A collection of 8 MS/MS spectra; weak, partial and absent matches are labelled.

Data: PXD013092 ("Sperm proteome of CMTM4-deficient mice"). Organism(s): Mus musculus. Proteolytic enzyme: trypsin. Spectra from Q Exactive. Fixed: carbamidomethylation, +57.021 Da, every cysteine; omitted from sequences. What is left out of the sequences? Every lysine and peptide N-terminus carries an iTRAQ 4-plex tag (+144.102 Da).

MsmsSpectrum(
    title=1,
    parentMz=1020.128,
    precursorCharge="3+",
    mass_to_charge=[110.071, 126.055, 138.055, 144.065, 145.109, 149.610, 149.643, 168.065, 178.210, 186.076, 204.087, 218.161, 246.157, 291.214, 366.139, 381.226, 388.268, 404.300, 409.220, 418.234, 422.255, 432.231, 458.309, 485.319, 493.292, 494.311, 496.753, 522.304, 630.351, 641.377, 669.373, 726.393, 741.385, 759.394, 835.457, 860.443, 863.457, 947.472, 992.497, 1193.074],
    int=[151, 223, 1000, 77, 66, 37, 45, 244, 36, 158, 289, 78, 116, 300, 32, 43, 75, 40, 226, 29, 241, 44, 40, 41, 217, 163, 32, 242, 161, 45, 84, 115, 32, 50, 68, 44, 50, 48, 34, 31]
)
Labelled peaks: none made
Proposed peptide: unidentified

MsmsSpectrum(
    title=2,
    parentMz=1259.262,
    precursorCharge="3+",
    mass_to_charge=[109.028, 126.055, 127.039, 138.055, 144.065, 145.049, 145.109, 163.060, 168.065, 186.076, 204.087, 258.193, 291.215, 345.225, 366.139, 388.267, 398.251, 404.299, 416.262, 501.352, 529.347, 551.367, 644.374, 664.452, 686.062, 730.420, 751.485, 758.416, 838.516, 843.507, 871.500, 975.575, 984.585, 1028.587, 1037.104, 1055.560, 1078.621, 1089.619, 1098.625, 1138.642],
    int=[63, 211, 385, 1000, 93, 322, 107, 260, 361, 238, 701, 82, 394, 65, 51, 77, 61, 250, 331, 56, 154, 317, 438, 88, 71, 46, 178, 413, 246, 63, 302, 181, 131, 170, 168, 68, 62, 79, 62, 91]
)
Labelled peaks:
y1 +K: 291.215
y2 +L: 404.299
y3 +F: 551.367
y4 +I: 664.452
y5 +S: 751.485
y6 +S: 838.516
y7 +H: 975.575
y8 +N: 1089.619
b1 +L: 258.193
b2 +S: 345.225
b3 +A: 416.262
b4 +L: 529.347
b5 +D: 644.374
b6 +N: 758.416
b7 +L: 871.500
b8 +L: 984.585
b9 +N: 1098.625
b3-18: 398.251
a3: 388.267
a4: 501.352
a6: 730.420
a7: 843.507
ox HexNAc fragment: 138.055
ox HexNAc fragment: 144.065
ox HexNAc-2H2O: 168.065
ox HexNAc-H2O: 186.076
ox HexNAc: 204.087
ox HexHexNAc: 366.139
Y0^2: 1037.104
Y1^2: 1138.642
intact tag: 145.109
Proposed peptide: LSALDNLLN[Glycan:HexNAc2Hex8]HSSIFLK (prob. 90%)

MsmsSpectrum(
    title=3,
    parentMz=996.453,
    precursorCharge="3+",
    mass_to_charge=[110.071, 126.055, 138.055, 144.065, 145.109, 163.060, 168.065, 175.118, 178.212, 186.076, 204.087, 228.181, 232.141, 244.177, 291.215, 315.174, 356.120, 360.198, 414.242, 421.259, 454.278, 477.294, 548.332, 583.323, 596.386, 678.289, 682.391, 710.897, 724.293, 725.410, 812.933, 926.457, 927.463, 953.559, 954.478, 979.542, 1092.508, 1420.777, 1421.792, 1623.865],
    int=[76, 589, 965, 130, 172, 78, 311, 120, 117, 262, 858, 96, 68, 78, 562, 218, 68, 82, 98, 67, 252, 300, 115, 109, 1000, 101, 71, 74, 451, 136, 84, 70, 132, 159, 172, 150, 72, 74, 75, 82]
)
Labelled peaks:
y1 +K: 291.215
y2 +W: 477.294
y3 +A: 548.332
b1 +V: 244.177
b3-17: 454.278
b7-17: 927.463
ox HexNAc fragment: 138.055
ox HexNAc fragment: 144.065
ox HexNAc-2H2O: 168.065
ox HexNAc-H2O: 186.076
ox HexNAc: 204.087
Y0^2: 710.897
Y0: 1420.777
Y1: 1623.865
intact tag: 145.109
Y0+i: 1421.792
Proposed peptide: VINDTWAWK carrying about 1566 Da of N-glycan of unsettled composition, taking the precursor as the M+1 isotope peak (prob. 90%)

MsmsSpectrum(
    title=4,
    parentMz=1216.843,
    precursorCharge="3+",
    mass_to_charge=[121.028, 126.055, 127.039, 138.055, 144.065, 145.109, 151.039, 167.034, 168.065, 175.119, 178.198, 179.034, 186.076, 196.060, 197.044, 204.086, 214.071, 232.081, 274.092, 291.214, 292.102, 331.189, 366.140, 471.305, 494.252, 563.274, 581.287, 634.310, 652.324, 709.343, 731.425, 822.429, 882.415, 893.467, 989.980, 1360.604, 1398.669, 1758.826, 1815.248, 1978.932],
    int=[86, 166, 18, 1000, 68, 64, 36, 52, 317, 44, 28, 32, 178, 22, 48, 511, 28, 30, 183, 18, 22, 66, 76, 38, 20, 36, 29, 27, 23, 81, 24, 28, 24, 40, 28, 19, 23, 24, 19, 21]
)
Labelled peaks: none made
Proposed peptide: no reliable match

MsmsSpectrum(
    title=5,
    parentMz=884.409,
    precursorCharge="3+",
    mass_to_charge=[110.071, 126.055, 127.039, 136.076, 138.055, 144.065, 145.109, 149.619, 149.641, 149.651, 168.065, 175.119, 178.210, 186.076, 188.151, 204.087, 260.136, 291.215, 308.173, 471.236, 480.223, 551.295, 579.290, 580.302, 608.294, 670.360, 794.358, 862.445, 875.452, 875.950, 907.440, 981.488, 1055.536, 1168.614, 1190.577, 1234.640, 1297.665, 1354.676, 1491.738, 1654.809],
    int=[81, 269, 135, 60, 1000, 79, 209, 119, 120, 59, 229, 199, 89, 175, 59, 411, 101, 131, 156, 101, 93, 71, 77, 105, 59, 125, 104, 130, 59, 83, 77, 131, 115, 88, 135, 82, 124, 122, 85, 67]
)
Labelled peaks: none made
Proposed peptide: not identified

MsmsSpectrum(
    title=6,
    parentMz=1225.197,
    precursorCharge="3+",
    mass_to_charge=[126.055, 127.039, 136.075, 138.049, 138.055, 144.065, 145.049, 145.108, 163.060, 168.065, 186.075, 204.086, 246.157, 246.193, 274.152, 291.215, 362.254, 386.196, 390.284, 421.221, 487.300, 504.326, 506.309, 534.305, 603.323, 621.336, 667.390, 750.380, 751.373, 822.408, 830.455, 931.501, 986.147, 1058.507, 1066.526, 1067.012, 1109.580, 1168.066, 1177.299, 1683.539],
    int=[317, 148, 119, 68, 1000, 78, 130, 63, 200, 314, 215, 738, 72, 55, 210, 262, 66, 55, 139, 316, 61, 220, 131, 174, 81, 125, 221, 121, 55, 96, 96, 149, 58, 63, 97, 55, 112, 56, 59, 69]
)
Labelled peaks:
y1 +K: 291.215
y2 +V: 390.284
y3 +N: 504.326
y4 +Y: 667.390
y5 +Y: 830.455
y6 +T: 931.501
b1 +E: 274.152
b2 +F: 421.221
b3 +L: 534.305
b4 +S: 621.336
b6 +SN: 822.408
y3-17: 487.300
b4-18: 603.323
a1: 246.157
a3: 506.309
ox HexNAc fragment: 138.055
ox HexNAc fragment: 144.065
ox HexNAc-2H2O: 168.065
ox HexNAc-H2O: 186.075
ox HexNAc: 204.086
Y0^2: 1066.526
Y1^2: 1168.066
imm(Y): 136.075
intact tag: 145.108
Proposed peptide: EFLSSN[Glycan:HexNAc2Hex7]YSETYYNVK as its M+1 isotope (prob. 90%)

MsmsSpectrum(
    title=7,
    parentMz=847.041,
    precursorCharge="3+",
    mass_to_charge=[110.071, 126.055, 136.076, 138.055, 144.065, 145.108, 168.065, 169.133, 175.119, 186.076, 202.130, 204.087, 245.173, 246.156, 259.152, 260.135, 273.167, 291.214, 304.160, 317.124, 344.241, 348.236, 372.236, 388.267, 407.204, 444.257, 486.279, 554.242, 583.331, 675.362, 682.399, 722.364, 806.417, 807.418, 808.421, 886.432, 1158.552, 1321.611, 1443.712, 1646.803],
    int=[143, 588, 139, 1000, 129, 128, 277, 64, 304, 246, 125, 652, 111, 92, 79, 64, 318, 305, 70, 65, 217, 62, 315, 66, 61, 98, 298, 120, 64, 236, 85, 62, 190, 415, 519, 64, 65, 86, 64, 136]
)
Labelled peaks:
y1 +R: 175.119
y2 +E: 304.160
b1 +D: 260.135
b2 +F: 407.204
ox HexNAc fragment: 138.055
ox HexNAc fragment: 144.065
ox HexNAc-2H2O: 168.065
ox HexNAc-H2O: 186.076
ox HexNAc: 204.087
Y0^2: 722.364
Y0: 1443.712
Y1: 1646.803
imm(Y): 136.076
intact tag: 145.108
Proposed peptide: DFLN[Glycan:HexNAc3Hex3]YTLEER (prob. 90%)

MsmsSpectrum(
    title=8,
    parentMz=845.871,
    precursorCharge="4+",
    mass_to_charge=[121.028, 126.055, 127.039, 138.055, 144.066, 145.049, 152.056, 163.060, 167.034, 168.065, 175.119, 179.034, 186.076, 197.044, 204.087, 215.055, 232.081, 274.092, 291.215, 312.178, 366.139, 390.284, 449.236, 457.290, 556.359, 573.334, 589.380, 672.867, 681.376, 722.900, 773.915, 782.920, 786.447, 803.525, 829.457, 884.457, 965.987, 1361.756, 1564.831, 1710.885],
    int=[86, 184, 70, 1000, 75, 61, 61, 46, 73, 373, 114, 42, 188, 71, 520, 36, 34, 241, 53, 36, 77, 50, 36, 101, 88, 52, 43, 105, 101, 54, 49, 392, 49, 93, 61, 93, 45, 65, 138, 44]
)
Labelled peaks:
y1 +R: 175.119
y2 +H: 312.178
y3 +H: 449.236
y6-17: 786.447
ox HexNAc fragment: 138.055
ox HexNAc fragment: 144.066
ox HexNAc-2H2O: 168.065
ox HexNAc-H2O: 186.076
ox HexNAc: 204.087
ox NeuAc-H2O: 274.092
ox HexHexNAc: 366.139
Y0^2: 681.376
Y1^2: 782.920
Y2^2: 884.457
Y0: 1361.756
Y1: 1564.831
Y1+Fuc: 1710.885
Proposed peptide: GVN[Glycan:HexNAc3Hex6Fuc1NeuAc1]GSQLLHHR (prob. 90%)